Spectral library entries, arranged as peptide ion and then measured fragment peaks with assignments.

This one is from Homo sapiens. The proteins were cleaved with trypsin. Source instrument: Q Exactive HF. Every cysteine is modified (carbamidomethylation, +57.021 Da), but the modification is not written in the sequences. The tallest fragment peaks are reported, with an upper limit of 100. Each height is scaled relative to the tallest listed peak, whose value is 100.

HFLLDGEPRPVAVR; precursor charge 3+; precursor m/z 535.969
(110.072;38) H immonium
(112.088;2) R-17 immonium
(113.108;2)
(116.071;2)
(120.081;7) F immonium
(128.108;2)
(129.103;11)
(130.087;3)
(136.076;9)
(138.067;2)
(141.103;12)
(147.113;4)
(157.135;3)
(158.093;2) y1-17
(159.113;2)
(169.098;4)
(171.113;2)
(173.130;2)
(175.120;20) y1
(185.166;25)
(187.109;2)
(187.144;3)
(189.088;2)
(197.129;5)
(199.109;2)
(199.181;81)
(201.125;2)
(207.114;2)
(212.119;1)
(213.161;12)
(215.140;3)
(226.119;2)
(227.176;95)
(233.165;3)
(244.095;3)
(257.140;11) a2
(261.161;2)
(264.152;2)
(268.167;2) int. PVA
(282.183;2)
(285.135;9) b2
(295.240;3)
(300.194;2)
(326.247;2)
(340.261;18)
(380.210;3) b3-18
(384.224;2)
(389.244;2) y7-17^2+
(393.219;2)
(397.755;22) y7^2+
(398.262;4)
(427.232;10)
(444.258;18)
(473.285;2)
(484.254;3)
(490.788;15) y9^2+
(501.279;3)
(528.275;2)
(541.350;5) y5
(545.307;14)
(548.301;2) y10^2+
(588.308;3)
(593.307;5)
(596.318;5)
(597.333;3)
(602.332;2)
(604.843;5) y11^2+
(614.331;3)
(615.316;1)
(626.334;2) b5
(632.339;95)
(661.385;20) y12^2+
(687.385;4)
(692.380;3)
(695.380;2)
(713.403;3)
(714.387;4)
(715.408;3)
(731.408;100)
(734.920;18) y13^2+
(744.408;3)
(746.901;2)
(777.483;4) y7-17
(785.425;3)
(800.464;4)
(802.438;5)
(808.454;2)
(810.949;4)
(812.399;2) b7
(816.429;2)
(826.483;2)
(827.469;2)
(844.492;83)
(856.460;2)
(858.465;1)
(957.580;6)
(958.565;2)
(959.518;1)
(1078.567;2) y10-17
(1266.732;2)
Estimated confidence: 99%

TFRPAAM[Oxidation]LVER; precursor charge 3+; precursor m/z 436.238
(110.072;15)
(112.087;7) R-17 immonium
(115.087;4)
(116.071;6)
(120.081;77) F immonium
(129.066;4)
(129.103;18)
(130.087;10)
(136.076;13)
(140.017;11)
(147.113;15)
(157.044;3)
(158.093;12) y1-17
(159.077;6)
(165.016;5)
(169.134;6)
(171.114;6)
(173.129;5)
(175.120;100) y1
(181.062;4)
(182.130;3)
(183.113;7)
(184.072;6)
(185.039;29)
(185.166;5)
(187.054;16)
(187.109;6)
(193.098;14)
(197.129;4)
(199.109;4)
(200.139;5)
(201.124;7)
(202.065;15)
(213.033;4)
(221.130;7) a2
(226.120;4)
(233.094;3)
(233.165;8)
(248.162;4)
(259.021;4)
(261.124;5)
(261.159;9)
(263.104;3)
(273.121;11)
(275.064;14)
(276.047;39)
(278.044;13)
(278.100;4)
(285.136;6)
(288.204;3)
(290.113;18)
(290.148;27)
(303.059;11)
(304.042;38)
(304.164;7) y2
(306.040;14)
(306.145;18)
(321.069;5)
(365.691;4)
(382.683;4)
(386.733;20)
(389.134;3)
(395.232;6)
(403.233;12) y3
(414.907;6) prec-64^3+
(417.136;5)
(418.122;3)
(420.189;7)
(427.181;97)
(427.751;10)
(428.245;10)
(433.262;3)
(460.268;4)
(461.269;8)
(497.794;4)
(516.317;13) y4
(526.302;4)
(532.291;6)
(533.285;3)
(545.329;3)
(550.301;54)
(551.303;78)
(564.213;4)
(571.331;6) y10-64^2+
(573.320;6) b5
(574.359;8)
(603.332;3) y10^2+
(612.427;4)
(616.359;5) a6
(620.326;4)
(644.355;17) b6
(645.366;11)
(654.315;3)
(660.358;3)
(675.405;14)
(679.241;10)
(742.303;5)
(743.307;23)
(746.346;3)
(772.460;7)
Estimated confidence: 99%

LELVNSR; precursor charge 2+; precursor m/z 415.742
(110.072;6)
(112.087;6) R-17 immonium
(113.072;4)
(115.087;3)
(116.071;5)
(120.081;11)
(128.107;3)
(129.066;3)
(129.103;18)
(130.066;2)
(130.087;5)
(133.044;3)
(136.076;9)
(141.066;3)
(143.118;72)
(147.113;7)
(155.082;2)
(157.109;2) y1-18
(158.093;10) y1-17
(159.092;10)
(170.061;4)
(171.114;35)
(171.150;12)
(173.130;3)
(175.120;76) y1
(183.077;7)
(185.165;7)
(186.127;3)
(187.145;6)
(188.140;3)
(196.145;6)
(197.129;18)
(199.181;4)
(200.104;18)
(201.105;5)
(201.125;3)
(209.128;2)
(213.161;3)
(214.156;6)
(215.140;47) a2
(224.141;4)
(225.125;3) b2-18
(226.121;3)
(227.176;3)
(228.136;4)
(241.135;4)
(242.152;5)
(243.134;32) b2
(244.167;3)
(245.126;4) y2-17
(258.161;8)
(262.152;4) y2
(269.126;6)
(286.154;5)
(287.134;7)
(288.203;3)
(299.173;9)
(303.216;9)
(304.163;18)
(313.190;6)
(320.695;10)
(321.195;36)
(342.143;3)
(348.693;3)
(356.224;3) b3
(359.170;7) y3-17
(376.195;16) y3
(383.215;2)
(388.233;6)
(400.221;6)
(475.264;26) y4
(485.767;3)
(503.294;3)
(513.308;3)
(514.309;4)
(530.332;33)
(531.335;61)
(542.310;3)
(560.290;3)
(571.327;3) y5-17
(588.349;76) y5
(602.360;3)
(617.329;3)
(634.319;3)
(640.383;3)
(641.377;21)
(642.369;31)
(658.392;22)
(659.394;86)
(694.393;2)
(695.397;9)
(697.401;5)
(699.368;6)
(713.403;6)
(717.392;33) y6
(729.429;15)
(730.431;100)
(763.362;11)
(828.501;3)
(862.428;6)
Estimated confidence: 99%